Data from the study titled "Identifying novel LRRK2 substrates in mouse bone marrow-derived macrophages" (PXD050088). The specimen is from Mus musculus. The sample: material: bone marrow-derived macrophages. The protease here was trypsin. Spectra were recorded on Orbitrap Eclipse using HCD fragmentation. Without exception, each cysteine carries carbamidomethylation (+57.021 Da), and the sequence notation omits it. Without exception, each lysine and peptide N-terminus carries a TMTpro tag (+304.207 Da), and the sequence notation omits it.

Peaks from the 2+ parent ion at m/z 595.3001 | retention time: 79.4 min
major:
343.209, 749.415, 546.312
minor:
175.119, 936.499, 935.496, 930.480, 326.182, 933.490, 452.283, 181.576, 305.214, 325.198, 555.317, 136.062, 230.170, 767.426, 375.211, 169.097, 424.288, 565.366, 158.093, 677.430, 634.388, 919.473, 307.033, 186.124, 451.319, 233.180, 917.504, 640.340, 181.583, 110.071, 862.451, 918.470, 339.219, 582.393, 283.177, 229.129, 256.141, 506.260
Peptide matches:
#1 FLS(+79.97)DPAR (very strong)
Mods: phosphorylation on S3
Chemical formula: C44[13C]7H82N11[15N]2O17P
Precursor mass error: -0.7 ppm
Share of listed intensity explained: 76%
Backbone bonds with an ion: 4 of 6
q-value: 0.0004
Protein match: tRNA N(3)-cytidine methyltransferase METTL2 (Mettl2, Q8BMK1)
Position in protein: 24-30
Species: Mus musculus
Neutral mass: 1188.586 Da
Order not fixed by the main ion series: S3-D4, P5-A6
Fragment matches: y1-NH3+ = 158.093 | internal PA = 169.097 | y1+ = 175.119 | y2-NH3+ = 229.129 | cleaved tag = 305.214 | y3-H2O+ = 325.198 | y3-NH3+ = 326.182 | y3+ = 343.209 | a1+ = 424.288 | b1+ = 452.283 | p-H3PO4++ = 546.312 | b2+ = 565.366 | b3-H3PO4+ = 634.388 | y6-H3PO4+ = 640.340 | b4-H3PO4+ = 749.415 | b6-H3PO4+ = 917.504